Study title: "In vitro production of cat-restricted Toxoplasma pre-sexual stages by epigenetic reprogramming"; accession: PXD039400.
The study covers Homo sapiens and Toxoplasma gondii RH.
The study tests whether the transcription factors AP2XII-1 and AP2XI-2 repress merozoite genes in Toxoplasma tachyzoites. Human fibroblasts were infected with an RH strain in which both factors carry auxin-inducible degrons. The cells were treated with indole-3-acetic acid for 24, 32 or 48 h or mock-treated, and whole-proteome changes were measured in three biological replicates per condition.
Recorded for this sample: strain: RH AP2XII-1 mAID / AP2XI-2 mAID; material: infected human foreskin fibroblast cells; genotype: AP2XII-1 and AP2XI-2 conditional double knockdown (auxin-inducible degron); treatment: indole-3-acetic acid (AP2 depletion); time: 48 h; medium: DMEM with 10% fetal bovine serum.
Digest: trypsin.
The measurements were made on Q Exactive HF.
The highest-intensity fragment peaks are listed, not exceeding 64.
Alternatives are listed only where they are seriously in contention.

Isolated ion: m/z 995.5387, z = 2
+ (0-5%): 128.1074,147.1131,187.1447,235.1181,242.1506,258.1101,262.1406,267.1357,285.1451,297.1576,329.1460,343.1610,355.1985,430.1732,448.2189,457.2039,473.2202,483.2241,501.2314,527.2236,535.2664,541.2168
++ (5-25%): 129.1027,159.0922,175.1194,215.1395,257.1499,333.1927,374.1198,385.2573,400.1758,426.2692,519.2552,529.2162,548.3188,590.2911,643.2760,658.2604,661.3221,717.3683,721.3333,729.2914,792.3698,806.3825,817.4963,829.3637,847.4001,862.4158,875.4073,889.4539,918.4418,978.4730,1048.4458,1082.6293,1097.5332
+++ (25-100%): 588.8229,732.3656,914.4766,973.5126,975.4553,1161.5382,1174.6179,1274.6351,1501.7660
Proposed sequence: TLASVGGIDTEEIRYPLR [high]
Chemical formula: C87H144N24O29; Theoretical neutral mass: 1989.0531 Da; Mass error: +4.9 ppm; Explained intensity: 25%; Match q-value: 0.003; Residues the ladder does not order: T1-L2, A3-D9, T10-R14, P16-L17
Fragment matches: 1501.7660 (y13-NH3) | 588.8229 (y9++) | 1274.6351 (y10-NH3) | 548.3188 (y4) | 175.1194 (y1) | 215.1395 (b2) | 385.2573 (y3) | 355.1985 (b4-H2O) | 187.1447 (a2) | 343.1610 (internal GGID)